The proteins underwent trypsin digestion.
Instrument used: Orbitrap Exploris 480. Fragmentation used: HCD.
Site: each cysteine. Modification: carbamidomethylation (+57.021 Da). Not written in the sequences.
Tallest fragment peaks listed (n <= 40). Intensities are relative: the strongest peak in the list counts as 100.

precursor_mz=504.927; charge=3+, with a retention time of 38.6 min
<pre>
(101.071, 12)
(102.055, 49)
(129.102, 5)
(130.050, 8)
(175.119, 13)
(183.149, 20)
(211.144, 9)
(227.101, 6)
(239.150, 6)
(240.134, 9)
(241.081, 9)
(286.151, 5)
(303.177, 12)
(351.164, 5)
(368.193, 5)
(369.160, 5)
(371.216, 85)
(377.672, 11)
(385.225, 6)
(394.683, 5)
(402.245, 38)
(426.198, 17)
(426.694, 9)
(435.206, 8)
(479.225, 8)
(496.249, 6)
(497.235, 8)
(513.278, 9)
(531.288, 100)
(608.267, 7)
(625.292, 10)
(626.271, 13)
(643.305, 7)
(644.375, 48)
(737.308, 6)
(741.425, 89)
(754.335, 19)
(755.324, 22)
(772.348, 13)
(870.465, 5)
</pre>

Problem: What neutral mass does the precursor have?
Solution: The value is 1511.759 Da, the product of (m/z − 1.00728) and 3.

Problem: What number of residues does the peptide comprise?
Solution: 12 residues.

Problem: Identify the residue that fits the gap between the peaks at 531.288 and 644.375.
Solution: The gap comes to 113.087. The residue that fits is leucine or isoleucine (L/I), residue mass 113.084.

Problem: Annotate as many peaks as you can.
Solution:
ion	m/z
y1	175.119
y2	303.177
y3	402.245
y4	531.288
y5	644.375
y6	741.425
y6²⁺	371.216
y7	870.465
b3	385.225
b5	643.305
b6	772.348
b7²⁺	435.206
y2-NH3	286.151
y4-H2O	513.278
b2-H2O	239.150
b2-NH3	240.134
b3-NH3	368.193
b4-H2O	496.249
b4-NH3	497.235
b5-H2O	625.292
b5-NH3	626.271
b6-H2O	754.335
b6-NH3	755.324
b6-H2O²⁺	377.672
b7-H2O²⁺	426.198
b7-NH3²⁺	426.694
a1	101.071
internal PL-CO	183.149
internal PL	211.144
internal EP	227.101
E immonium	102.055

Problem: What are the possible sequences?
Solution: QKQEEEPLEVQR - very strong

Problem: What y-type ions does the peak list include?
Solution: y1, y2, y3, y4, y5, y6 and y7.

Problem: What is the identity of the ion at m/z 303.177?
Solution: For m/z 303.177, the assignment is y2: the last 2 residues (QR), charge 1+.